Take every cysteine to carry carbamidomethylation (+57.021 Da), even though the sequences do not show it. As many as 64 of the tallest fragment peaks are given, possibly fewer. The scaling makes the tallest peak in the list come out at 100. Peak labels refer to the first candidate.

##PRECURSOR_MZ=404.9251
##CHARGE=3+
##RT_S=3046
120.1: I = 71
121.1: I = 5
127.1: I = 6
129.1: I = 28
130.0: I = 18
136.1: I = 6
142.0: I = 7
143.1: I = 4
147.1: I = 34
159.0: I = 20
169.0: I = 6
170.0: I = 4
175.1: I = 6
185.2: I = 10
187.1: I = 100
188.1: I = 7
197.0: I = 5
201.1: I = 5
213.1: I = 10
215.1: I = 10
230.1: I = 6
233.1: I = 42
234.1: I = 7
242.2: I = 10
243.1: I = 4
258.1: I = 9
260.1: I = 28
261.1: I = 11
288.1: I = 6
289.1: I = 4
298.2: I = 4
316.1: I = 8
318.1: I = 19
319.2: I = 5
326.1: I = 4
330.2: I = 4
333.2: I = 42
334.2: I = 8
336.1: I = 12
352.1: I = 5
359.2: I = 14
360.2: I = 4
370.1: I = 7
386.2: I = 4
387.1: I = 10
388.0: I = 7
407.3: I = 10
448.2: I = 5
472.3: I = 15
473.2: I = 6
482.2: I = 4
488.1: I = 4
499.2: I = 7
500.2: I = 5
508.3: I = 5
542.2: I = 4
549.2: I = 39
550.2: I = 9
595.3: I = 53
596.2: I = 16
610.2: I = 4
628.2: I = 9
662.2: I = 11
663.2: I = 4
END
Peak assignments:
- 147.1: y1+
- 260.1: y2+
- 359.2: y3+
- 472.3: y4+
- 242.2: b2+
- 499.2: b4+
- 628.2: b5+
- 129.1: y1-H2O+
- 360.2: y3+ isotope
- 473.2: y4+ isotope
Peptide call: KLQEEILVLK, probable
Elemental formula: C56H101N13O16
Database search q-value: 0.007
Protein match: Leucine-rich repeat flightless-interacting protein 2 (A0A913YBF8)
Residues: 264-273
Measured neutral mass: 1211.753 Da
Stretches of unproven order: K1-L2, Q3-E4

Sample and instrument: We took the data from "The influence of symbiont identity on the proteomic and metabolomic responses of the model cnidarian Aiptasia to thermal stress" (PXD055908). Sampled organism(s): Exaiptasia diaphana. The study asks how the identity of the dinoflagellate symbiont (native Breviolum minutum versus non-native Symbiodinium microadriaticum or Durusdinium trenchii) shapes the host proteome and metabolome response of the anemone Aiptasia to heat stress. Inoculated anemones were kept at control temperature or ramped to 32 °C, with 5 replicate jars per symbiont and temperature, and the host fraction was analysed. Sample conditions: material: host tissue fraction (symbionts removed). The enzyme used for digestion was trypsin. Data were collected with HCD fragmentation on Orbitrap Fusion Lumos. Fragments were measured at unit resolution, so match them within 0.5 m/z.